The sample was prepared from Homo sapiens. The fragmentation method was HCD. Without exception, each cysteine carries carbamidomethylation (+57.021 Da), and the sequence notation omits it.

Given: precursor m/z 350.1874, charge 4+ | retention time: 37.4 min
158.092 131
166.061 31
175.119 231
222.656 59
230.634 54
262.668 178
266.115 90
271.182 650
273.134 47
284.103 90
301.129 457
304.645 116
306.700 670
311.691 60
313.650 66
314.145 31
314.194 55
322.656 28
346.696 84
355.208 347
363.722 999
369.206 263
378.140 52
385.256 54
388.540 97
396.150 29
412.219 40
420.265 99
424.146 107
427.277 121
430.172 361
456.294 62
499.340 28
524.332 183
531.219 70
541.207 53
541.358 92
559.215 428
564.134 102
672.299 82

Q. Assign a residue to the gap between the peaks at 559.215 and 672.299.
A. Subtraction gives 113.084, which matches the residue mass of leucine or isoleucine (L/I) (113.084).

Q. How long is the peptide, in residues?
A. It has 11 residues.

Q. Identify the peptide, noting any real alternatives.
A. YHEELNAPIRR 0.99

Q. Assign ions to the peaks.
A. 158.092 is y1-NH3; 175.119 is y1; 222.656 is y3²⁺; 262.668 is y4-NH3²⁺; 271.182 is y4²⁺; 273.134 is a2; 301.129 is b2; 306.700 is y5²⁺; 314.194 is y2-NH3; 355.208 is y6-NH3²⁺; 363.722 is y6²⁺; 378.140 is internal-HEE-H2O; 396.150 is internal-HEE; 420.265 is y7²⁺; 427.277 is y3-NH3; 430.172 is b3; 524.332 is y4-NH3; 531.219 is a4; 541.207 is b4-H2O; 541.358 is y4; 559.215 is b4; 672.299 is b5

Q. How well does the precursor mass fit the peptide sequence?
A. With a calculated m/z of 350.1876, the error comes to -0.5 ppm.

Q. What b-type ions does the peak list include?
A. b2, b3, b4 and b5.

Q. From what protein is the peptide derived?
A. Splicing factor C9orf78 (C9orf78, Q9NZ63), residues 228 to 238.

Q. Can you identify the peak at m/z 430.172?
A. The m/z 430.172 peak is b3, meaning the first 3 residues (YHE), charge 1+.